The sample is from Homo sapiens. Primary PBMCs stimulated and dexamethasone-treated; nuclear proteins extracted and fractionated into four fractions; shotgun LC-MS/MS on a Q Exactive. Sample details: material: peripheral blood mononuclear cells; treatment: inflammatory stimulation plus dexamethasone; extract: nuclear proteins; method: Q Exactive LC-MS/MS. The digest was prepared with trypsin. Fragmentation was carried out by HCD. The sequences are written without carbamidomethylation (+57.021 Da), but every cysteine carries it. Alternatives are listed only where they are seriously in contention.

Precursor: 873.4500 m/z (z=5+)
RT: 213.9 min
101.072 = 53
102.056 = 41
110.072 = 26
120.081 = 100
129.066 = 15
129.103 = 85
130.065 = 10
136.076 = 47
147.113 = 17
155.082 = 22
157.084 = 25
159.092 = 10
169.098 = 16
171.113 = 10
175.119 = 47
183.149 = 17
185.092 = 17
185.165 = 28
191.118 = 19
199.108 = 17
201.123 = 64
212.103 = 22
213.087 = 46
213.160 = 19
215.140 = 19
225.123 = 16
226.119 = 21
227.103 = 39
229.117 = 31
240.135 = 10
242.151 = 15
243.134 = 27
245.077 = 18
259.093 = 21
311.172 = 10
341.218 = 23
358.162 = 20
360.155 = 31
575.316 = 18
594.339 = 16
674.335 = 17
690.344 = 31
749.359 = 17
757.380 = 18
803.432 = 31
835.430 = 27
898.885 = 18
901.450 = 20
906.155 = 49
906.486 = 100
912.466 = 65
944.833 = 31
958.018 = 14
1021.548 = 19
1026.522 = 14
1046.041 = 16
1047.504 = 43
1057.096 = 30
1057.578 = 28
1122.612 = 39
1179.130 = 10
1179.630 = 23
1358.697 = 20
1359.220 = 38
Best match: AFKDIDIEDLEELDPDFIMAKQVEQLEKEKKELQER selected as M+1
Confidence: 0.75
Competing matches: AFKDIDIEDLEELDPDFIMAKQ[Deamidated]VEQLEKEKKELQER (0.05); AFKDIDIEDLEELDPDFIMAKQVEQ[Deamidated]LEKEKKELQER (0.05)
Organism: Homo sapiens; Measured neutral mass: 4362.214 Da (M+1 peak)
Fragment ions, taking the likeliest candidate: 175.119: y1 +R, 674.335: y5, 594.339: y9(2+), 1021.548: y16(2+), 1057.096: y17(2+) +A, 1122.612: y18(2+) +M, 1179.130: y19(2+) +I, 1358.697: y22(2+) +PDF, 906.155: y22(3+), 575.316: b5, 690.344: b6 +D, 803.432: b7 +I, 1047.504: b9 +ED, 835.430: y13-NH3(2+), 757.380: b13-H2O(2+), 191.118: a2, 358.162: internal-DIE, 360.155: internal-PDF, 101.072: imm Q, 102.056: imm E, 120.081: imm F, 906.486: y22(3+) isotope, 1179.630: y19(2+) isotope